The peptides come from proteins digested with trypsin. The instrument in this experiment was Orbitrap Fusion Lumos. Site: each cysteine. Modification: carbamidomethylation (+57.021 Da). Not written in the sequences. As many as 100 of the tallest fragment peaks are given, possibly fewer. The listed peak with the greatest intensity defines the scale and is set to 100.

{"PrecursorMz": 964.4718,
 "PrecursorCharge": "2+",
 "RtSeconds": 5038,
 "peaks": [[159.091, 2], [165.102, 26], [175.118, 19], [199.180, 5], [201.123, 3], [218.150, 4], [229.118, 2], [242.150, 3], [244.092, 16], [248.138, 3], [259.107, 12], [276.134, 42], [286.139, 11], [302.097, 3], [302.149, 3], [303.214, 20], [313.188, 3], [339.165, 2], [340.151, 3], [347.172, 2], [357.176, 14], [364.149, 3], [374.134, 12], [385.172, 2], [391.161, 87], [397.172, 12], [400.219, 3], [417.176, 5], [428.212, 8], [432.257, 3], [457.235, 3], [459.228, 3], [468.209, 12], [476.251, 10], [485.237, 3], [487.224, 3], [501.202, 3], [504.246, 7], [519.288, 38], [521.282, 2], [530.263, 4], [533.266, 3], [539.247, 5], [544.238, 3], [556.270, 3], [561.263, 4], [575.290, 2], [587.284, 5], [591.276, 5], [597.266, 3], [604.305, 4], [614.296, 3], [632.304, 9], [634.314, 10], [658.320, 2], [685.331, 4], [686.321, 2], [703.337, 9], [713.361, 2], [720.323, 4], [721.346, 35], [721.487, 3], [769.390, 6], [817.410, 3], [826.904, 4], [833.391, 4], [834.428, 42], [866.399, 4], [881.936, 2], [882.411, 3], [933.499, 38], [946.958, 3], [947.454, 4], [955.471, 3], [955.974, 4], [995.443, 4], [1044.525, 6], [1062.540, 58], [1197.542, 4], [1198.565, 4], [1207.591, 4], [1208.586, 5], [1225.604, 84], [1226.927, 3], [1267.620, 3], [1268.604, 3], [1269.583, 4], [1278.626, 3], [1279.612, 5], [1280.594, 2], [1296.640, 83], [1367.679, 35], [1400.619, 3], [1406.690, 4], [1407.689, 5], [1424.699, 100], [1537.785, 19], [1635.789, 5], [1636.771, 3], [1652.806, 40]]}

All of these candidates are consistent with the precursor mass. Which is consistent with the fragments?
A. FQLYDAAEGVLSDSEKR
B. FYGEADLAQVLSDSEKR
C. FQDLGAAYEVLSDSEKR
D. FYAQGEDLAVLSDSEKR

C
Matched fragment ions of the b and y series: 13 for A, 10 for B, 26 for C and 10 for D.

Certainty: secure, 99%
Marked peaks: y1 (175.118), internal LS (201.123), internal DL (229.118), internal LGA (242.150), internal QD (244.092), a2 (248.138), b2-17 (259.107), b2 (276.134), internal DLG (286.139), y2 (303.214), internal LGAA (313.188), internal QDL (357.176), internal AYE (364.149), b3-17 (374.134), b3 (391.161), y3 (432.257), a4 (476.251), b4 (504.246), y4 (519.288), b5-17 (544.238), b5 (561.263), y10-18(2+) (604.305), b6-18 (614.296), b6 (632.304), y5 (634.314), b7-18 (685.331), b7-17 (686.321), b7 (703.337), y6 (721.346), y14(2+) (769.390), y7-17 (817.410), y15(2+) (826.904), y7 (834.428), b8 (866.399), y16-18(2+) (881.936), y8 (933.499), precursor-18(2+) (955.471), precursor-18(2+) isotope (955.974), b9 (995.443), y9-18 (1044.525), y9 (1062.540), b11 (1207.591), y10-17 (1208.586), y10 (1225.604), y11-18 (1278.626), y11-17 (1279.612), y11 (1296.640), y12 (1367.679), y13-18 (1406.690), y13-18 isotope (1407.689), y13 (1424.699), y14 (1537.785), y15-17 (1635.789), y15 (1652.806)